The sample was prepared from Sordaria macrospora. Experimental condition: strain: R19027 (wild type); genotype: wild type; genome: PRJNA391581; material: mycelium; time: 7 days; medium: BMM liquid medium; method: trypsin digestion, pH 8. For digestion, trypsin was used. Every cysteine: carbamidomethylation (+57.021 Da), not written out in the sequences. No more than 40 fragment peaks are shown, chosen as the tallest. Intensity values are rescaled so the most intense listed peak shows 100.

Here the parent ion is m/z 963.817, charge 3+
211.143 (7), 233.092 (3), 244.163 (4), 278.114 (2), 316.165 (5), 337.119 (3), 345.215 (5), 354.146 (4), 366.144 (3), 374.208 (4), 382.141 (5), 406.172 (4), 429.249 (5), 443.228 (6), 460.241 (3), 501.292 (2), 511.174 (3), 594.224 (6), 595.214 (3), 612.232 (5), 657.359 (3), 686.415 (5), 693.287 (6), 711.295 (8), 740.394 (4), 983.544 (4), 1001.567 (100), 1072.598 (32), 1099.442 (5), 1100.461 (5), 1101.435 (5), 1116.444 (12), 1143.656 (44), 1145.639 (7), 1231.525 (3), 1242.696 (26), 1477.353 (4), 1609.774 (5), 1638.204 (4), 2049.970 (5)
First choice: W(+31.99)YETVYNQPIYSAVAAPFALLDTPK (high)
Elemental formula: C137H197N29O40
Theoretical neutral mass: 2888.4273 Da
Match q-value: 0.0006
Protein: Uncharacterized protein (SMACR_02671, A0A8S9A356)
Location: 188-212
Taxon: Sordaria macrospora
Precursor neutral mass: 2888.429 Da
Assignments: 1001.567 y9; 1143.656 y11; 1072.598 y10; 1242.696 y12; 1116.444 b8; 711.295 b5; 211.143 internal PI; 693.287 b5-H2O; 594.224 b4-H2O; 429.249 internal PFAL; 686.415 y6; 612.232 b4; 1099.442 b8-NH3; 316.165 internal APF; 382.141 b2; 345.215 y3; 983.544 y9-H2O; 374.208 internal PIY; 244.163 y2; 406.172 internal YNQ; 354.146 a2; 657.359 internal PFALLD; 511.174 b3; 460.241 y4; 278.114 internal YN; 501.292 y9++